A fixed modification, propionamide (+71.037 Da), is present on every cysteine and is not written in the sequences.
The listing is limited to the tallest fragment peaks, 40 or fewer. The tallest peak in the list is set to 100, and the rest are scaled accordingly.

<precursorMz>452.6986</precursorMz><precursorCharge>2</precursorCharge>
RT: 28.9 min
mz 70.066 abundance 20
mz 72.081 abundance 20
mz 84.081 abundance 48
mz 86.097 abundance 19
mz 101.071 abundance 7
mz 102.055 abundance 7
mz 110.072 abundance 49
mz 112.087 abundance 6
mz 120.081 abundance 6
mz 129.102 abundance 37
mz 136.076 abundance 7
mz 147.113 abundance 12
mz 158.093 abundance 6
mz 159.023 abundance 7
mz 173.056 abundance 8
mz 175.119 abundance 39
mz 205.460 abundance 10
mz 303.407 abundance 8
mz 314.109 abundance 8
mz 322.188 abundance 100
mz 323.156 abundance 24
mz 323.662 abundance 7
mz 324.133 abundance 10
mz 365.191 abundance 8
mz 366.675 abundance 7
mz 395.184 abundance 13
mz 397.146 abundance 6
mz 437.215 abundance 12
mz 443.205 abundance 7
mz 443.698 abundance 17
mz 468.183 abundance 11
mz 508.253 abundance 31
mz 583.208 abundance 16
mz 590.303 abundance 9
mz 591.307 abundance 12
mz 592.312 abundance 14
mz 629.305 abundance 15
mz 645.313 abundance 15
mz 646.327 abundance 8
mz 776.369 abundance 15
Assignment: DGSHADFR 99%
Modified residues: none | Calculated mass: 903.3835 Da | Precursor error: -0.9 ppm | Explained intensity: 55% | Bond coverage: 7 of 7 | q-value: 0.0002 | Taxon: Homo sapiens | Precursor neutral mass: 903.383 Da | Order not fixed by the main ion series: none
Assigned peaks: y1 +R (175.119), y2 +F (322.188), y3 +D (437.215), y4 +A (508.253), y5 +H (645.313), y5++ (323.156), y6++ +S (366.675), y7++ +G (395.184), b2 +DG (173.056), b4 +SH (397.146), b5 +A (468.183), b6 +D (583.208), y1-NH3 (158.093), p-H2O++ (443.698), HAD internal (324.133), H immonium (110.072), R-NH3 immonium (112.087), F immonium (120.081)

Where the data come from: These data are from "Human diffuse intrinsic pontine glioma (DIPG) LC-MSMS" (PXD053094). Derived from Homo sapiens. The study examines how H3.3K27M oncohistones drive CREB5/ID1 expression to sustain stem-like states in diffuse intrinsic pontine glioma cells, and how CREB5 cooperates with BRG1. Flag-tag immunoprecipitation coupled with mass spectrometry was used to identify interaction partners of a Flag-tagged bait, compared with an empty-vector control. The sample: material: anti-Flag immunoprecipitate from whole-cell lysate; extract: Flag affinity pull-down, SDS-PAGE gel bands. The digesting enzyme was trypsin. Note that the data were acquired on Q Exactive HF with HCD fragmentation.